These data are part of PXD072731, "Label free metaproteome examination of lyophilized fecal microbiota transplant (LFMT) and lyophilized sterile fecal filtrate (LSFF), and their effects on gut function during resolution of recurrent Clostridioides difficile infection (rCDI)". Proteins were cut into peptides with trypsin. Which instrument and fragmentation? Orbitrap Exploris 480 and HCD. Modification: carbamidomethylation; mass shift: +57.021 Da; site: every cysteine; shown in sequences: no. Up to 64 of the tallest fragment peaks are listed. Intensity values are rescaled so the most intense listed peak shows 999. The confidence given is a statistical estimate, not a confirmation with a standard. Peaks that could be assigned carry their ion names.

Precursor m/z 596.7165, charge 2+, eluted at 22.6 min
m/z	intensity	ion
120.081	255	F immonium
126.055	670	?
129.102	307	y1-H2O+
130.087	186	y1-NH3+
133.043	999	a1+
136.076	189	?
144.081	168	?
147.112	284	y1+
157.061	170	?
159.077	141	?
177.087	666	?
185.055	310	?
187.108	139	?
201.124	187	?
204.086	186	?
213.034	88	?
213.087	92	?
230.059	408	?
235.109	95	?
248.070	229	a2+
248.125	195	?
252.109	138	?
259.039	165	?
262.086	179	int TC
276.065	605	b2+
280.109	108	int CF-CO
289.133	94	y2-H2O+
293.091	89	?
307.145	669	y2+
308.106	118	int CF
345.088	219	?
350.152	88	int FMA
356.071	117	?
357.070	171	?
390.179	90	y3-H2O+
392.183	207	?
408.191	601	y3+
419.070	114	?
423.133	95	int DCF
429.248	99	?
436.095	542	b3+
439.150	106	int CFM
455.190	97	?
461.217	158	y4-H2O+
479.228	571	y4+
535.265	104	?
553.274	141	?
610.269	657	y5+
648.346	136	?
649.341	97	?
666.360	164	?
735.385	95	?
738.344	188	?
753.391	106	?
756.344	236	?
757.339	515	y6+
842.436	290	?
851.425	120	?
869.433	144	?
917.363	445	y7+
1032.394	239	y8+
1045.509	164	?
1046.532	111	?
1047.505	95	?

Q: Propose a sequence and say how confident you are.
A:
- CDCFMATCK	0.99

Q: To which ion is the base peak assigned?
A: m/z 133.043 is identified as a1+, representing the first residue (C), charge 1+, minus CO.

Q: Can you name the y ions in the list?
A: y1, y2, y3, y4, y5, y6, y7 and y8.

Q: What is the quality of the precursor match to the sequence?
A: m/z calculated: 596.7163. Resulting error: +0.3 ppm.